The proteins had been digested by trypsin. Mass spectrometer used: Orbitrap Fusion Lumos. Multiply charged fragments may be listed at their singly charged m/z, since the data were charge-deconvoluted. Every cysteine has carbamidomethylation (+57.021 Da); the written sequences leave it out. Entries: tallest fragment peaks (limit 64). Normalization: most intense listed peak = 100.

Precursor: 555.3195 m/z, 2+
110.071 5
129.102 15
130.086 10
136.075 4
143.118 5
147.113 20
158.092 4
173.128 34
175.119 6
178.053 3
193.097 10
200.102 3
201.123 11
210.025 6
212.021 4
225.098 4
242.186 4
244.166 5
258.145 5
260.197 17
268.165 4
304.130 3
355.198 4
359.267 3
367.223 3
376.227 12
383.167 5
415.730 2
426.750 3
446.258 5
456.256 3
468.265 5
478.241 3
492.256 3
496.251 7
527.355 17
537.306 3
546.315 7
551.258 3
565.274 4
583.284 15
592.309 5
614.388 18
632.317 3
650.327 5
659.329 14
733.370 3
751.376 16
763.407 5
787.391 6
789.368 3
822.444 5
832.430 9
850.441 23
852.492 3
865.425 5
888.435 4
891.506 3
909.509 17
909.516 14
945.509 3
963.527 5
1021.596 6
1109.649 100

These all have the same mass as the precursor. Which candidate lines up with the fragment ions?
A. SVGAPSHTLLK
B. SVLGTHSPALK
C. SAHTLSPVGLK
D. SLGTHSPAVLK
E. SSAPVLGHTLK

SLGTHSPAVLK, candidate D. In terms of matched b and y ions, the counts are 4 for A, 4 for B, 4 for C, 16 for D and 4 for E.

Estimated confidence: very high
Fragment assignments: Imm-H 110.071 | y1-H2O 129.102 | y1-NH3 130.086 | y1 147.113 | a2 173.128 | b2 201.123 | int(HS) 225.098 | y2-H2O 242.186 | b3 258.145 | y2 260.197 | int(PAV) 268.165 | int(SPAV) 355.198 | y3 359.267 | y7-H2O++ 367.223 | y7++ 376.227 | int(GTHS) 383.167 | y8++ 426.750 | y9-H2O++ 446.258 | b5-H2O 478.241 | b5 496.251 | y5 527.355 | precursor-H2O++ 546.315 | b6-H2O 565.274 | b6 583.284 | y6 614.388 | b8-H2O 733.370 | b8 751.376 | a9 822.444 | b9-H2O 832.430 | b9 850.441 | y8 852.492 | y9-H2O 891.506 | y9 909.516 | b10-H2O 945.509 | b10 963.527